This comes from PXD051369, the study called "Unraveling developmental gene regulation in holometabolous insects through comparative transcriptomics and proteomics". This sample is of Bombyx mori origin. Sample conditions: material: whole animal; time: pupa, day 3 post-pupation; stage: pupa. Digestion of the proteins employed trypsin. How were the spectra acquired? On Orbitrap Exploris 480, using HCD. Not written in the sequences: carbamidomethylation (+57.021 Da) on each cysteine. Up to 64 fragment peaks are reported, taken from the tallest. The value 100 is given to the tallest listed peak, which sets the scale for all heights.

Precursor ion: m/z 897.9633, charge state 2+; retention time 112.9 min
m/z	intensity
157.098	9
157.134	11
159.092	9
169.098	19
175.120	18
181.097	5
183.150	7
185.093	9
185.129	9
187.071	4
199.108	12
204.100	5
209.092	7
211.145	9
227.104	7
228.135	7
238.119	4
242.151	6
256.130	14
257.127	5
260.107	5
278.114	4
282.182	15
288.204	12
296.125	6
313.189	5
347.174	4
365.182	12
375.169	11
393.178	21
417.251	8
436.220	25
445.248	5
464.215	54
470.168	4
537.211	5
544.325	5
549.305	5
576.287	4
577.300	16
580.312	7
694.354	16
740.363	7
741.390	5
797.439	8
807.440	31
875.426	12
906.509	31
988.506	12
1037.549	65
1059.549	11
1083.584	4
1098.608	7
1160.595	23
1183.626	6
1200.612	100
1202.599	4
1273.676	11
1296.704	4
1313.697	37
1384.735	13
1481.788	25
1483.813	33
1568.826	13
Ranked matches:
* EPSPALYMVLNYELR, probability 0.99
Formula: C82H127N19O24S | Error: +5.5 ppm | Backbone bonds with an ion: 13 of 14 | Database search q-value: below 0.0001 | From protein: Methylosome subunit pICln (101742580, A0A8R2AKJ5) | Observed mass: 1793.912 Da
Explained peaks:
ion	m/z
int(PS-CO)	157.10
int(AL-CO)	157.13
int(PA)	169.10
y1	175.12
int(PS)	185.09
int(AL)	185.13
a2	199.11
b2-H2O	209.09
b2	227.10
int(LN)	228.14
int(SPA-H2O)	238.12
int(SPA)	256.13
int(NY)	278.11
int(PAL)	282.18
y2	288.20
b3-H2O	296.13
b4-H2O	393.18
y3	417.25
y7-NH3++	445.25
b5-H2O	464.22
int(PALYM)	576.29
b6-H2O	577.30
y4	580.31
y5	694.35
b7-H2O	740.36
y6	807.44
y7	906.51
y8	1037.55
y9	1200.61
y10	1313.70
y11	1384.74
y12	1481.79
y13	1568.83